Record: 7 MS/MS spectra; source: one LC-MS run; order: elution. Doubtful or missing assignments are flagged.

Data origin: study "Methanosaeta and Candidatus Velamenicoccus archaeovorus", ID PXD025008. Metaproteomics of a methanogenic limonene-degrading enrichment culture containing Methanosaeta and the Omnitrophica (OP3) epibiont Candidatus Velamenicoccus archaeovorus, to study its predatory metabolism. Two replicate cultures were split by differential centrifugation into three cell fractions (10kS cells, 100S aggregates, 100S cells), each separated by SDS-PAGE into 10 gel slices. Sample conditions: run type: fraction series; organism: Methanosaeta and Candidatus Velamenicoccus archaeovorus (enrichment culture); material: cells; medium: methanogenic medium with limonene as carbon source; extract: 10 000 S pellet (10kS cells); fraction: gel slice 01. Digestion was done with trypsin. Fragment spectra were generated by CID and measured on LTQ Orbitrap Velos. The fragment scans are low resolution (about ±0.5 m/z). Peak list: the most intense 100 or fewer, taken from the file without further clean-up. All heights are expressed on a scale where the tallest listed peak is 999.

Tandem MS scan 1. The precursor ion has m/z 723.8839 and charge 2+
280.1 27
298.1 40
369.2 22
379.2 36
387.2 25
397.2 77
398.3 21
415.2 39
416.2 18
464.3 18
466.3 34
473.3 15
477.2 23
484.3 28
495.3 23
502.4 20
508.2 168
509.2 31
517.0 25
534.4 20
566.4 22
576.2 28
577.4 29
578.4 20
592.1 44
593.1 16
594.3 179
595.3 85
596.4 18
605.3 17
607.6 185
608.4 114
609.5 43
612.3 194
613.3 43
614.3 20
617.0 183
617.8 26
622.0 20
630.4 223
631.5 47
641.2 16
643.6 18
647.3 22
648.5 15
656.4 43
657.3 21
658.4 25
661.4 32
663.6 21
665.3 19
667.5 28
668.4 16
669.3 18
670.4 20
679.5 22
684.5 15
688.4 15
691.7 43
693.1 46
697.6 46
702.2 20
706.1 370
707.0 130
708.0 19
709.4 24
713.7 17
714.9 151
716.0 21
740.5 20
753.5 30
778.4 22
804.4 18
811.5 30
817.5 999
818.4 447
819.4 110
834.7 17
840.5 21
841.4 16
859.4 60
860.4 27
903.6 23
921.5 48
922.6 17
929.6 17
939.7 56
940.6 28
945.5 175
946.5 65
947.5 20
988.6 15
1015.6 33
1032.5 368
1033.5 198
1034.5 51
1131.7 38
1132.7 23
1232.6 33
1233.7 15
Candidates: {"LTTVSQPIVEM[Oxidation]GR": "firm"}
Peak identities: 298.1 -> b3-H2O, 379.2 -> y3, 397.2 -> b4-H2O, 398.3 -> b4-H2O 13C, 415.2 -> b4, 484.3 -> b5-H2O, 502.4 -> b5, 508.2 -> y4, 509.2 -> y4 13C, 612.3 -> b6-H2O, 617.0 -> y11(2+), 630.4 -> b6, 631.5 -> b6 13C, 709.4 -> b7-H2O, 714.9 -> parent-H2O(2+), 817.5 -> y7, 818.4 -> y7 13C, 840.5 -> b8, 921.5 -> b9-H2O, 939.7 -> b9, 940.6 -> b9 13C, 945.5 -> y8, 946.5 -> y8 13C, 1015.6 -> y9-NH3, 1032.5 -> y9, 1033.5 -> y9 13C, 1131.7 -> y10, 1132.7 -> y10 13C, 1232.6 -> y11, 1233.7 -> y11 13C

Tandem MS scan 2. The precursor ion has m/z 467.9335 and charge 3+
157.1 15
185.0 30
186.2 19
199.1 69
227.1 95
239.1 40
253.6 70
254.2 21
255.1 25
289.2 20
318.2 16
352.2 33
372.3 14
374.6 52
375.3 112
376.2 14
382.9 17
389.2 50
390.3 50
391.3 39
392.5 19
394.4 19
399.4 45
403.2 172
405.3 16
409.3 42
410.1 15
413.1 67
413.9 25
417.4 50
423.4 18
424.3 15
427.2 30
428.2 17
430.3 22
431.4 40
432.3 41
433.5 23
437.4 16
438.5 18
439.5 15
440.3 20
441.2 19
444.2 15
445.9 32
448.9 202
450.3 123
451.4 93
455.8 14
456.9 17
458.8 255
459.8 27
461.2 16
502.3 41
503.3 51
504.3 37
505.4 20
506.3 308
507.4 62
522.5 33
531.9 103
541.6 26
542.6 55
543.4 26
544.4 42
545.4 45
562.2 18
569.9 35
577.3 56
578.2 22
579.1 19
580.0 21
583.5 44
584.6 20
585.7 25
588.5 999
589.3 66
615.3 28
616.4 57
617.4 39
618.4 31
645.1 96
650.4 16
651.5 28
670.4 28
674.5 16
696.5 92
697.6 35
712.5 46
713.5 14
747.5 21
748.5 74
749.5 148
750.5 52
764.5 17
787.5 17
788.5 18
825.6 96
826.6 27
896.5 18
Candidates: {"ILIEENIAPPHR": "firm"}
Peak identities: 227.1 -> b2, 403.2 -> y7(2+), 409.3 -> y3, 410.1 -> y3 13C, 448.9 -> b8(2+), 506.3 -> y4, 507.4 -> y4 13C, 531.9 -> y9(2+), 577.3 -> y5, 578.2 -> y5 13C, 588.5 -> y10(2+), 645.1 -> y11(2+), 712.5 -> b6, 713.5 -> b6 13C, 825.6 -> b7, 826.6 -> b7 13C

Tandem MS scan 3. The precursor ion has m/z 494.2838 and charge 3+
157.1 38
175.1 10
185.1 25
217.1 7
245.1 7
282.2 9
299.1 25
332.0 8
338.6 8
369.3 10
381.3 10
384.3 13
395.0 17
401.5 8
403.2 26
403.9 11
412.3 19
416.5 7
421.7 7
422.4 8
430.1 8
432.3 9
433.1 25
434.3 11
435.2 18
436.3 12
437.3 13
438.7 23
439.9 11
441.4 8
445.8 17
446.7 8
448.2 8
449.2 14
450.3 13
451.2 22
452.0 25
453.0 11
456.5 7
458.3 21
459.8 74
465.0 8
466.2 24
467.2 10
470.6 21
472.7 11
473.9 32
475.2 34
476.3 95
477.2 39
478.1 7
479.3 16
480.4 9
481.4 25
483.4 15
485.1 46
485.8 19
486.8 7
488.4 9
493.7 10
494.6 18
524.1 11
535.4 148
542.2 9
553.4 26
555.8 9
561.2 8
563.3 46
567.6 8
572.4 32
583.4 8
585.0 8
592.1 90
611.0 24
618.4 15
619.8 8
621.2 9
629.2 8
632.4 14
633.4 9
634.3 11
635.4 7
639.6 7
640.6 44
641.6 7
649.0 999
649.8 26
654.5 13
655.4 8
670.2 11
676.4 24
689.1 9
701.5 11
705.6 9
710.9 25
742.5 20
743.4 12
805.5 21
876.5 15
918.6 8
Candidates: {"AINIGHAQLAGFLR": "firm"}
Peak identities: 185.1 -> b2, 299.1 -> b3, 459.8 -> b9(2+), 475.2 -> y4-NH3, 535.4 -> y10(2+), 563.3 -> y5, 592.1 -> y11(2+), 649.0 -> y12(2+), 676.4 -> y6, 805.5 -> b8

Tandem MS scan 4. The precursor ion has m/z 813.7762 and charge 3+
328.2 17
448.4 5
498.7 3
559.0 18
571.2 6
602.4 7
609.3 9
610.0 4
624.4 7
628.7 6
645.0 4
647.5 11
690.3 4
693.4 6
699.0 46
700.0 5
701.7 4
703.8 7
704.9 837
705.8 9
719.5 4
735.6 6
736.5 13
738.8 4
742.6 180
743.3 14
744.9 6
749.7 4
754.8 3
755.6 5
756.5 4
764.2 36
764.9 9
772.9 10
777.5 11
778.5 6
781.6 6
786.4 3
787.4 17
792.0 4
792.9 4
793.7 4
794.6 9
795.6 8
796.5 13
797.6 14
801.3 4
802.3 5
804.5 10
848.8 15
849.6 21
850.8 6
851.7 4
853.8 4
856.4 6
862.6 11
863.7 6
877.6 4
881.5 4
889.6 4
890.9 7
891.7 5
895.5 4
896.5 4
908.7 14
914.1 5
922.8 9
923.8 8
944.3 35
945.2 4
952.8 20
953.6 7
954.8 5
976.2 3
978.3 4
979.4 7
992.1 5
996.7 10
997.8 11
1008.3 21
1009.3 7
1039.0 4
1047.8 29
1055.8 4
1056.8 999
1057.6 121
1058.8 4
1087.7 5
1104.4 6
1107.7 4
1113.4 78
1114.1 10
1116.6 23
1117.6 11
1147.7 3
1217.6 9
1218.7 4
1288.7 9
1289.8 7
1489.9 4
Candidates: {"TLIPQADIVSIATPTSTHFEVAK": "good"}
Peak identities: 704.9 -> y20(3+), 742.6 -> y21(3+), 944.3 -> y18(2+), 1008.3 -> y19(2+), 1047.8 -> y20-H2O(2+), 1056.8 -> y20(2+), 1113.4 -> y21(2+), 1116.6 -> y10, 1117.6 -> y10 13C

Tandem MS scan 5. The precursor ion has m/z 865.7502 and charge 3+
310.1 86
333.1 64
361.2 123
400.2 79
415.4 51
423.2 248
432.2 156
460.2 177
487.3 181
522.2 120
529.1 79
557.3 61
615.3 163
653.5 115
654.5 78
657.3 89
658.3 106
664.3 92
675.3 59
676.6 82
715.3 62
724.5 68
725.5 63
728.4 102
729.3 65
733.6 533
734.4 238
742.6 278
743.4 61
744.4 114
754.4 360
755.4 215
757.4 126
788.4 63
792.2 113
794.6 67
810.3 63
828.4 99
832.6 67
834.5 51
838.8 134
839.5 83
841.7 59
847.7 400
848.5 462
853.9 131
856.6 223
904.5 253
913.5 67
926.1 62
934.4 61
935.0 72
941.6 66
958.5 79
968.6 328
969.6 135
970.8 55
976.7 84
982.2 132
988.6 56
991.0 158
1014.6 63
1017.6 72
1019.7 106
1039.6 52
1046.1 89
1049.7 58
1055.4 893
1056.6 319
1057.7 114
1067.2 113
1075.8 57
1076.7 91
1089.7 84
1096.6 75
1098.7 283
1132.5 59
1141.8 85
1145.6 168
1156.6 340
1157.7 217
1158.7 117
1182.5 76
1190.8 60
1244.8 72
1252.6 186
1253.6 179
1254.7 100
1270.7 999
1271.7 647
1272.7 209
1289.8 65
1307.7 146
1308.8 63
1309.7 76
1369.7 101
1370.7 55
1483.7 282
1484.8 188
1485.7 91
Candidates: {"TLVM[Oxidation]GILNATTDSSSGDGMLGASPQR": "tentative", "TLVMGILNATTDSSSGDGM[Oxidation]LGASPQR": "speculative"}
The peaks do not settle the modification site.
Peak identities for the first candidate: 400.2 -> y3, 487.3 -> y4, 615.3 -> y6, 658.3 -> b13-H2O(2+), 675.3 -> y14(2+), 728.4 -> y7, 744.4 -> b7, 754.4 -> b15(2+), 934.4 -> b19(2+), 982.2 -> b20-H2O(2+), 991.0 -> b20(2+), 1019.7 -> b21(2+), 1039.6 -> y21(2+), 1046.1 -> b22-H2O(2+), 1055.4 -> b22(2+), 1089.7 -> b23-H2O(2+), 1098.7 -> b23(2+), 1141.8 -> y23(2+)

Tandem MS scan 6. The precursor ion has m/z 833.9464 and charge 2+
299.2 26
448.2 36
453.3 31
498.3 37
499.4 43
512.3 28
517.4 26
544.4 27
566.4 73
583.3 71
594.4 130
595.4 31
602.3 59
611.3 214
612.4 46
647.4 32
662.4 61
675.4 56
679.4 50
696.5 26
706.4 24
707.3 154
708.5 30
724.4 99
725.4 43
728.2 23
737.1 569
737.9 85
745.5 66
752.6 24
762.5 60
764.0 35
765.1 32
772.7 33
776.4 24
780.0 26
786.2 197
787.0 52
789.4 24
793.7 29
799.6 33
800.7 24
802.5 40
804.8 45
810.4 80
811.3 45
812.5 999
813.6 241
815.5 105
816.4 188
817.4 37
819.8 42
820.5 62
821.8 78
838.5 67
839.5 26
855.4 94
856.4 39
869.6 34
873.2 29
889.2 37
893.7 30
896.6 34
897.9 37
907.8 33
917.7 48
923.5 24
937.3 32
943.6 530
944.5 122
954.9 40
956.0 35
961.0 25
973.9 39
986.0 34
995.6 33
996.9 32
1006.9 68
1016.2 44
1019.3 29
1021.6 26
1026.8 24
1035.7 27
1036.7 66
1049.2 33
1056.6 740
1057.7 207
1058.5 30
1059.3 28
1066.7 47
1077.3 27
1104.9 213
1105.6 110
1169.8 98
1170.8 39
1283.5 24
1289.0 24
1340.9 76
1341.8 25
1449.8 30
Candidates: {"YYGNILMPLGDVIAK": "firm"}
Peak identities: 299.2 -> a2, 498.3 -> b4, 583.3 -> a5, 594.4 -> b5-NH3, 595.4 -> b5-NH3 13C, 611.3 -> b5, 612.4 -> b5 13C, 706.4 -> b6-H2O, 707.3 -> b6-NH3, 724.4 -> b6, 725.4 -> b6 13C, 812.5 -> y8, 813.6 -> y8 13C, 838.5 -> b7-NH3, 839.5 -> b7-NH3 13C, 855.4 -> b7, 856.4 -> b7 13C, 943.6 -> y9, 944.5 -> y9 13C, 1056.6 -> y10, 1057.7 -> y10 13C, 1105.6 -> b10-NH3, 1169.8 -> y11, 1170.8 -> y11 13C, 1340.9 -> y13, 1341.8 -> y13 13C, 1449.8 -> b13

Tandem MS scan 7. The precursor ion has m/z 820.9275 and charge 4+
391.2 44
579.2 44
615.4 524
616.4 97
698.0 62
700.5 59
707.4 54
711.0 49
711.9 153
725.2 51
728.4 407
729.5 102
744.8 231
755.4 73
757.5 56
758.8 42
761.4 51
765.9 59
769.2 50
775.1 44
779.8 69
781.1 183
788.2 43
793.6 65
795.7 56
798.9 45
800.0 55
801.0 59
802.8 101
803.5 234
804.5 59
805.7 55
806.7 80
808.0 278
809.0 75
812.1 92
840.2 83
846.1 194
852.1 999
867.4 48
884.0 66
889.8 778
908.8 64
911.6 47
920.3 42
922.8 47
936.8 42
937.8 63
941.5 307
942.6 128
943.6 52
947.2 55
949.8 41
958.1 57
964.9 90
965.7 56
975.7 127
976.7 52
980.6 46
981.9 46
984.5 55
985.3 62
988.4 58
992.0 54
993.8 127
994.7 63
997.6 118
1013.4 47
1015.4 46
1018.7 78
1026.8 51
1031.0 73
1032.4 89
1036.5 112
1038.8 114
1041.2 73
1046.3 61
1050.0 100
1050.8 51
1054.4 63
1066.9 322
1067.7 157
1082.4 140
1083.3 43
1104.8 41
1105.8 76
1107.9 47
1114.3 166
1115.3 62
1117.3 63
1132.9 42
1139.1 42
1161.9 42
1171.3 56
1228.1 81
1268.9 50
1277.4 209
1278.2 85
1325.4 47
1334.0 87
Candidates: {"SSDTSTTVDVSLESYKDIGIQLNVIPQVSGK": "firm"}
Peak identities: 391.2 -> b4, 579.2 -> b6, 615.4 -> y6, 616.4 -> y6 13C, 728.4 -> y7, 729.5 -> y7 13C, 846.1 -> y16-H2O(2+), 941.5 -> y9, 942.6 -> y9 13C, 993.8 -> b19(2+), 1050.0 -> b20(2+), 1114.3 -> b21(2+), 1228.1 -> b23(2+), 1277.4 -> b24(2+), 1334.0 -> b25(2+)